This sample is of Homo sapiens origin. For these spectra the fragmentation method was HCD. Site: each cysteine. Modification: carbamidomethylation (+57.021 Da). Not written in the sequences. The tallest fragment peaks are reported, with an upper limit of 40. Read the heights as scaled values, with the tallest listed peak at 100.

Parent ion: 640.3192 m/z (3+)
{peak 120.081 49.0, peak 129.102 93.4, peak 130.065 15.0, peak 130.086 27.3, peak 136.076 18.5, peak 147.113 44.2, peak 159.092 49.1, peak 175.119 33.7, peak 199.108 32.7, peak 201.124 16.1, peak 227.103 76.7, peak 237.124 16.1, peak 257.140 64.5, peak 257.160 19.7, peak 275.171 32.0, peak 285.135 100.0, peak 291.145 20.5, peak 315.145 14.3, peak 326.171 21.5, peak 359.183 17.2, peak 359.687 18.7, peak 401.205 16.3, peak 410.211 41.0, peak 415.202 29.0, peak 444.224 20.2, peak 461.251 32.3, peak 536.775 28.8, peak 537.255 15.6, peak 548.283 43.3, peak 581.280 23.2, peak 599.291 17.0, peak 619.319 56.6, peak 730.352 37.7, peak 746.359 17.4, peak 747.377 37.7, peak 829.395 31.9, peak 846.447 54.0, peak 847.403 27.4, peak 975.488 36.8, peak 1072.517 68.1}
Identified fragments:
mz,ion
147.11,y1 +K
275.17,y2 +Q
461.25,y3 +W
548.28,y4 +S
619.32,y5 +A
747.38,y6 +Q
846.45,y7 +V
975.49,y8 +E
536.78,y9²⁺ +P
285.14,b2 +HF
599.29,b5 +GKE
746.36,b6 +F
847.40,b7 +T
537.26,b9²⁺ +PE
129.10,y1-H2O
130.09,y1-NH3
257.16,y2-H2O
444.22,y3-NH3
730.35,y6-NH3
581.28,b5-H2O
291.15,b5-H2O²⁺
829.40,b7-H2O
415.20,b7-H2O²⁺
257.14,a2
199.11,internal TP
227.10,internal PE
315.15,internal WQ
326.17,internal PEV
120.08,imm(F)
159.09,imm(W)
First choice: HFGKEFTPEVQASWQK
Chance of being right: 0.99
Alternative assignments: none
Explained intensity: 82%